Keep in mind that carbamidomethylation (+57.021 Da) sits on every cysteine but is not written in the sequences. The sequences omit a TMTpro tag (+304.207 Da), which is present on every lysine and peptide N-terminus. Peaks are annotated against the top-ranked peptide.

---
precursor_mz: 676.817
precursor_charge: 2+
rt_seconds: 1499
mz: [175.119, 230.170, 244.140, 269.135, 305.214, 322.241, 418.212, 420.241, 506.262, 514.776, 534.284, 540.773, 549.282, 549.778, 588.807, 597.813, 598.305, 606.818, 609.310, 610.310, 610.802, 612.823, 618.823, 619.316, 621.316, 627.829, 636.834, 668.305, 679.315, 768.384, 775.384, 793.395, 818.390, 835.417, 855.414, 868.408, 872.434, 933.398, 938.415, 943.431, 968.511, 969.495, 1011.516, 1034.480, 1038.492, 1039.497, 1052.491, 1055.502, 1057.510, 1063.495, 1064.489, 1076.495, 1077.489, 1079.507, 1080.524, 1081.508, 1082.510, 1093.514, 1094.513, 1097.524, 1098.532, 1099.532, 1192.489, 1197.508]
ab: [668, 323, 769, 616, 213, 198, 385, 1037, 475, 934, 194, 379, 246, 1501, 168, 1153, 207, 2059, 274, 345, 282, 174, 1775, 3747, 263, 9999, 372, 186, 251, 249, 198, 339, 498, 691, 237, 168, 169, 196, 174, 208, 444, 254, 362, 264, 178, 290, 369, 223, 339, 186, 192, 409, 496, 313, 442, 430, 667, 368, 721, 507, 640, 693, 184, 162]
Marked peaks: [(175.119, "y_1"), (933.398, "y_7"), (420.241, "b_1"), (534.284, "b_2"), (621.316, "b_3"), (768.384, "b_4"), (855.414, "b_5"), (1011.516, "b_6"), (506.262, "b_6^2"), (244.140, "y_2-H3PO4"), (835.417, "y_7-H3PO4"), (418.212, "y_7-H3PO4^2"), (540.773, "b_7-H3PO4^2"), (627.829, "parent-H3PO4^2"), (668.305, "parent-NH3^2"), (305.214, "whole tag")]
Interpretation: DNSFSRS[Phospho]R
ID confidence: confident
PTMs: phosphorylation on S7
Formula: C46[13C]7H87N16[15N]2O21P
Calculated monoisotopic mass: 1351.6206 Da
Cleavages seen: 7 of 7
Protein's organism: Mus musculus
Order not shown by the fragments: none

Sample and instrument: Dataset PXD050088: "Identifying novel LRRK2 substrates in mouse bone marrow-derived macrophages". The sample was taken from Mus musculus. Digestion of the proteins employed trypsin. The measurements used Orbitrap Eclipse as the mass spectrometer and HCD for fragmentation.